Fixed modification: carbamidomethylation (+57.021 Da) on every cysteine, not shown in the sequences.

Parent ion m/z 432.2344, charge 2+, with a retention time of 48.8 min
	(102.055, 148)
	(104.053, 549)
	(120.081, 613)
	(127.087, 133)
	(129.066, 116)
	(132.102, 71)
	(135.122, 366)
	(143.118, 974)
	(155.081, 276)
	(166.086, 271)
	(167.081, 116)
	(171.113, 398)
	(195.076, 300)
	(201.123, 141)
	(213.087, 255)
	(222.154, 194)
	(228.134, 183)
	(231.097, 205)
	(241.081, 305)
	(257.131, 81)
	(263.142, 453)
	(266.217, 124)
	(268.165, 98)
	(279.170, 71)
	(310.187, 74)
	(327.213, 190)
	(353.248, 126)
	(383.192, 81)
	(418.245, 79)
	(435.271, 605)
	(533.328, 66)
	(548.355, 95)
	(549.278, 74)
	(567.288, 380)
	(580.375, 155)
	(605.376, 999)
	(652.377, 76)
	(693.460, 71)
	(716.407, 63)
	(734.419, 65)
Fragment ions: 166.086 -> y1 +F; 279.170 -> y2 +L; 435.271 -> y3 +R; 548.355 -> y4 +I; 605.376 -> y5 +G; 734.419 -> y6 +E; 418.245 -> y3-NH3; 716.407 -> y6-H2O; 241.081 -> b2-H2O; 567.288 -> b5-H2O; 102.055 -> a1; 231.097 -> a2; 143.118 -> internal GI-CO; 171.113 -> internal GI; 327.213 -> internal GIR; 120.081 -> Imm-F
Leading candidate: EEGIRLF [secure, 99%]
Modified residues: none
Monoisotopic mass: 862.4549 Da
Share of listed intensity explained: 57%
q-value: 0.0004
Neutral mass: 862.454 Da
Termini: one end was not made by the enzyme
Residues the ladder does not order: none

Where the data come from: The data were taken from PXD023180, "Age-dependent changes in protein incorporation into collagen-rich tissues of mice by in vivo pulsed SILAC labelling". The sample analysed here came from Mus musculus. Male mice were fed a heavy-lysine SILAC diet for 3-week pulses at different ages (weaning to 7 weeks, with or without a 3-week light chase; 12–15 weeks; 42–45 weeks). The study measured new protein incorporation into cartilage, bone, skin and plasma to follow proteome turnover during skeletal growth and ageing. Recorded for this sample: treatment: pulsed SILAC heavy lysine diet. Protein cleavage by trypsin. Precursor fragmentation: HCD.